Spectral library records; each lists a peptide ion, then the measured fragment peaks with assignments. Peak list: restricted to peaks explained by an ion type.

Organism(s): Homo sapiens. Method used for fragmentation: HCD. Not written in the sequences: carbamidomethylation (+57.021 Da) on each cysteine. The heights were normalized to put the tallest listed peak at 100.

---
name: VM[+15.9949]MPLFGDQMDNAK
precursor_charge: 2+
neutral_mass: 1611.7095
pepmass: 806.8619
peaks:
- [120.081, 10.14, "immonium F"]
- [129.102, 10.89, "y1-H2O"]
- [130.086, 4.97, "y1-NH3"]
- [147.113, 11.34, "y1"]
- [183.113, 10.08, "b2-CH4SO"]
- [183.149, 21.61, "internal-PL-CO"]
- [211.144, 17.80, "internal-PL"]
- [218.150, 5.12, "y2"]
- [247.111, 100.00, "b2"]
- [279.083, 3.64, "internal-M[+15.9949]M"]
- [301.114, 5.59, "internal-GDQ"]
- [314.153, 4.64, "b3-CH4SO"]
- [332.193, 11.38, "y3"]
- [342.185, 9.42, "internal-MPL"]
- [358.212, 7.11, "internal-PLF"]
- [378.152, 6.81, "b3"]
- [432.156, 3.72, "internal-GDQM"]
- [447.219, 6.91, "y4"]
- [530.260, 3.61, "internal-PLFGD"]
- [578.264, 7.09, "y5"]
- [689.293, 3.96, "y6-NH3"]
- [706.319, 12.39, "y6"]
- [821.344, 4.04, "y7"]
- [878.367, 21.20, "y8"]
- [1025.436, 24.69, "y9"]
- [1138.518, 8.46, "y10"]
- [1235.573, 32.44, "y11"]
- [1366.615, 8.70, "y12"]
How sure: 99%

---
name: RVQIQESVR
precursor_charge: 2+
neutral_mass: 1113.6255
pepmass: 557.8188
peaks:
- [112.087, 4.80, "immonium R-NH3"]
- [157.108, 5.19, "y1-H2O"]
- [158.092, 8.53, "y1-NH3"]
- [175.119, 33.55, "y1"]
- [239.151, 3.57, "b2-NH3"]
- [257.160, 4.17, "y2-NH3"]
- [361.219, 20.49, "y3"]
- [384.236, 4.63, "b3"]
- [421.228, 3.89, "b7++"]
- [469.326, 4.24, "a4"]
- [497.321, 9.56, "b4"]
- [548.817, 10.43, "p-H2O++"]
- [549.308, 100.00, "p-NH3++"]
- [618.321, 4.31, "y5"]
- [625.380, 10.19, "b5"]
- [726.425, 6.88, "a6"]
- [731.412, 6.60, "y6"]
- [737.397, 3.95, "b6-NH3"]
- [754.418, 25.80, "b6"]
- [823.441, 7.73, "b7-H2O"]
- [824.427, 6.84, "b7-NH3"]
- [841.450, 21.14, "b7"]
- [859.462, 12.63, "y7"]
- [912.525, 21.39, "a8"]
- [940.525, 16.17, "b8"]
- [958.533, 18.17, "y8"]
How sure: 99%

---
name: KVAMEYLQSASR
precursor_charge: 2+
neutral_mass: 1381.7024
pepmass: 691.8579
peaks:
- [175.120, 6.46, "y1"]
- [200.176, 3.96, "a2"]
- [203.085, 4.03, "internal-AM"]
- [210.161, 4.40, "b2-H2O"]
- [228.171, 3.66, "b2"]
- [299.208, 4.50, "b3"]
- [332.126, 4.74, "internal-AME"]
- [420.217, 9.61, "y4"]
- [548.274, 9.59, "y5"]
- [661.367, 19.85, "y6"]
- [824.433, 39.23, "y7"]
- [935.458, 4.92, "y8-H2O"]
- [953.463, 35.21, "y8"]
- [1084.502, 30.27, "y9"]
- [1155.545, 100.00, "y10"]
- [1254.607, 25.20, "y11"]
How sure: 99%

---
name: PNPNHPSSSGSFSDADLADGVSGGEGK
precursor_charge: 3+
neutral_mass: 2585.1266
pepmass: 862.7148
peaks:
- [120.081, 67.64, "immonium F"]
- [129.102, 67.60, "y1-H2O"]
- [130.086, 26.87, "y1-NH3"]
- [147.113, 40.75, "y1"]
- [184.107, 26.71, "a2"]
- [204.134, 41.07, "y2"]
- [212.103, 100.00, "b2"]
- [315.165, 31.98, "y3-H2O"]
- [390.197, 14.42, "y4"]
- [447.221, 48.78, "y5"]
- [534.252, 80.87, "y6"]
- [560.255, 41.92, "b5"]
- [690.339, 84.07, "y8"]
- [706.292, 25.07, "b14++"]
- [799.321, 53.56, "b16++"]
- [805.367, 98.29, "y9"]
- [876.404, 95.77, "y10"]
- [1104.508, 44.13, "y12"]
How sure: 99%

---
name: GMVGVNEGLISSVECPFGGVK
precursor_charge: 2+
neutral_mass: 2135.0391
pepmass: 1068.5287
peaks:
- [120.081, 15.66, "immonium F"]
- [129.102, 14.88, "y1-H2O"]
- [147.113, 17.09, "y1"]
- [189.069, 18.97, "b2"]
- [244.092, 12.50, "internal-NE"]
- [262.119, 13.48, "internal-FGG"]
- [301.113, 15.87, "internal-NEG"]
- [345.158, 30.86, "b4"]
- [360.224, 16.94, "y4"]
- [458.240, 11.71, "internal-PFGGV"]
- [604.343, 73.54, "y6"]
- [764.375, 38.21, "y7"]
- [893.418, 26.64, "y8"]
- [992.483, 15.65, "y9"]
- [1079.517, 31.01, "y10"]
- [1166.551, 100.00, "y11"]
- [1279.639, 50.83, "y12"]
- [1392.719, 14.20, "y13"]
- [1449.742, 35.47, "y14"]
- [1578.785, 15.73, "y15"]
- [1692.825, 24.49, "y16"]
How sure: 99%

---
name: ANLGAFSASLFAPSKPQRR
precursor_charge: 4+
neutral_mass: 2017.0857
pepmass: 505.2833
peaks:
- [120.082, 100.00, "immonium F"]
- [169.062, 9.75, "b2-NH3"]
- [171.114, 6.08, "internal-LG"]
- [175.120, 10.93, "y1"]
- [186.088, 25.29, "b2"]
- [339.169, 6.37, "b4-NH3"]
- [434.762, 23.93, "y7++"]
- [470.281, 20.25, "y8++"]
- [543.816, 46.17, "y9++"]
- [600.363, 10.77, "y10++"]
- [643.875, 31.30, "y11++"]
- [679.392, 15.48, "y12++"]
- [714.395, 6.26, "y13-NH3++"]
- [722.910, 24.50, "y13++"]
- [723.410, 28.96, "y13++ iso1"]
- [796.443, 8.97, "y14++"]
- [860.471, 5.90, "y16++"]
How sure: 99%